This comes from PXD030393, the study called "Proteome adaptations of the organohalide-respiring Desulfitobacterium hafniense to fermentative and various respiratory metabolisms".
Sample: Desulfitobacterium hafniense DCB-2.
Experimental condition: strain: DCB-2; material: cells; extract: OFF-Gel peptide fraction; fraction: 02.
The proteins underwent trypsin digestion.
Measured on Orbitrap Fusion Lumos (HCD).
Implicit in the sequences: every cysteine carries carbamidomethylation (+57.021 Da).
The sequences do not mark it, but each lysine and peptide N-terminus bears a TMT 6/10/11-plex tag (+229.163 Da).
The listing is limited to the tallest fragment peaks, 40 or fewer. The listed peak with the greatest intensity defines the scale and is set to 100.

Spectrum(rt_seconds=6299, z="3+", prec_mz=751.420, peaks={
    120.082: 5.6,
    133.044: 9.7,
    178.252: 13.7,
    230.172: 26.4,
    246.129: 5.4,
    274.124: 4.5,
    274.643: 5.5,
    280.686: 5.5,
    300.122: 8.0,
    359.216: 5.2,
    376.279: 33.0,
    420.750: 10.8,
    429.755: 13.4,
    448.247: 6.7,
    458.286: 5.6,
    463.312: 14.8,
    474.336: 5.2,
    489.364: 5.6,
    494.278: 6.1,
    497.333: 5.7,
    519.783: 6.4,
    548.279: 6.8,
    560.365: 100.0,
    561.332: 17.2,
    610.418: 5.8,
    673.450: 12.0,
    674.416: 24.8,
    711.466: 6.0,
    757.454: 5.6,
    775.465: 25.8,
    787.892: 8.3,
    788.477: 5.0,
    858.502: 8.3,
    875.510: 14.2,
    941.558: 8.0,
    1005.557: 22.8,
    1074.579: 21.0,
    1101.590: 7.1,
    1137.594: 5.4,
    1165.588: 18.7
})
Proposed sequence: AM(ox)LLTTECLVSDIPSK
Probability: 99%
Chemical formula: C92[13C]8H172N20[15N]2O31S2 | Theoretical neutral mass: 2251.2209 Da | Explained intensity: 76% | Protein's organism: Desulfitobacterium hafniense | Measured neutral mass: 2251.238 Da | Termini: one end was not made by the enzyme
Peak identities: 133.044: imm(C(cam)) | 230.172: tag ion | 246.129: internal CL-CO | 274.124: internal CL | 280.686: y3^2+ | 376.279: y1 | 448.247: b2 | 463.312: y2 | 497.333: b3-CH4SO | 560.365: y3 | 561.332: b3 | 610.418: b4-CH4SO | 673.450: y4 | 674.416: b4 | 711.466: b5-CH4SO | 757.454: b5-H2O | 775.465: b5 | 788.477: y5 | 858.502: b6-H2O | 875.510: y6 | 941.558: b7-CH4SO | 1005.557: b7 | 1101.590: b8-CH4SO | 1137.594: a8 | 1165.588: b8